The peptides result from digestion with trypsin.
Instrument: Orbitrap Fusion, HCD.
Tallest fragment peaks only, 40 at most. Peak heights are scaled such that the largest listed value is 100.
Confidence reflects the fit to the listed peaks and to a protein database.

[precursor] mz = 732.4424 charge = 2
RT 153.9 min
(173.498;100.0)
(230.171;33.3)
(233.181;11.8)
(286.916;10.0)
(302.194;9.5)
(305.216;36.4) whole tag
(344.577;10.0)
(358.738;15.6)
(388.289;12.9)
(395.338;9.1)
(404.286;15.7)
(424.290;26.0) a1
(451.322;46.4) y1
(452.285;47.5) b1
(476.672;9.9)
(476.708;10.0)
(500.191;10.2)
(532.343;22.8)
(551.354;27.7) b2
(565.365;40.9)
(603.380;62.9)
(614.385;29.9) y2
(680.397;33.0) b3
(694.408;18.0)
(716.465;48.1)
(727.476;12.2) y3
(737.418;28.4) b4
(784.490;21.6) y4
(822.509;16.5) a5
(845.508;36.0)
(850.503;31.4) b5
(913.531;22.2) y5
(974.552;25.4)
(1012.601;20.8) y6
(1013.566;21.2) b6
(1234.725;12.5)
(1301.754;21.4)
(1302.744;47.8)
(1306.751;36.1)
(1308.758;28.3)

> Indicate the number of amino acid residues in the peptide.
Residues: 7.

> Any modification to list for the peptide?
Yes, specifically a TMTpro tag on the N-terminus and a TMTpro tag on K7.

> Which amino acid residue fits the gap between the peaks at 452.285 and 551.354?
The distance between the peaks is 99.069, which fits the residue mass of valine (V), 99.068.

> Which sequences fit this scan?
[+304.2071]-FVEGLYK[+304.2071] (near certain)
Further peaks fit a co-eluting peptide: [+304.2071]-VQALEEANNDLENK[+304.2071] (3+), giving b2 532.343, y2 565.365, b3 603.380, y3 694.408, b4 716.465, b5 845.508, b6 974.552